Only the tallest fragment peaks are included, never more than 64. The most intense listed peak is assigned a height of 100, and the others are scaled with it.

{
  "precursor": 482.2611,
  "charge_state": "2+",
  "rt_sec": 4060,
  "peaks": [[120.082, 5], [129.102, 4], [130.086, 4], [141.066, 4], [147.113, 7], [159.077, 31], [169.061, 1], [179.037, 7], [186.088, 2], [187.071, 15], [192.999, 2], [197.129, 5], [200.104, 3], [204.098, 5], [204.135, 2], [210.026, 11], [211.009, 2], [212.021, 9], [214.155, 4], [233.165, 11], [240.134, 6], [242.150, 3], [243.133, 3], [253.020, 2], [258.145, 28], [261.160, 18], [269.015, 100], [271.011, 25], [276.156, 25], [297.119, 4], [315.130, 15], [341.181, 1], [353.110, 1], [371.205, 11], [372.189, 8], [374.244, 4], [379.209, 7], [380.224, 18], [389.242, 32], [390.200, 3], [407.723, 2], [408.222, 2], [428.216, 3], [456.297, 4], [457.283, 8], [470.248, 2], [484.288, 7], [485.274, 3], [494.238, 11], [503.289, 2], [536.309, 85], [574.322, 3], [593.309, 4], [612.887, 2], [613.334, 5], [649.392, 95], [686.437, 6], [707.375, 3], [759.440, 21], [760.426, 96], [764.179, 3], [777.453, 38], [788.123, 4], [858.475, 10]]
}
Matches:
- DAQIFIQ[Deamidated]K: 50%
- DAQLFIQ[Deamidated]K: 50%
The I/L forms fit the peaks equally well.
Assignments (first sequence): 760.426 [y6-NH3]; 649.392 [y5]; 536.309 [y4]; 777.453 [y6]; 389.242 [y3]; 159.077 [a2]; 258.145 [y2-H2O]; 276.156 [y2]; 261.160 [int. IF]; 315.130 [b3]; 187.071 [b2]; 233.165 [int. IF-CO]; 147.113 [y1]; 120.082 [imm. F]; 129.102 [y1-H2O]; 374.244 [int. IFI]; 214.155 [int. QI-CO]; 297.119 [b3-H2O]; 130.086 [y1-NH3]; 200.104 [int. AQ]; 242.150 [int. QI]; 243.133 [int. IQ[Deamidated]]; 390.200 [int. FIQ[Deamidated]]; 428.216 [b4]; 503.289 [int. IFIQ[Deamidated]]; 169.061 [b2-H2O]

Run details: The origin of the sample is Homo sapiens. Conditions of this sample: material: synovial tissue biopsy; clinical group: rheumatoid arthritis, myeloid pathotype; treatment: none (treatment-naive); extract: total proteome. For digestion, trypsin was used. Data were collected on Q Exactive.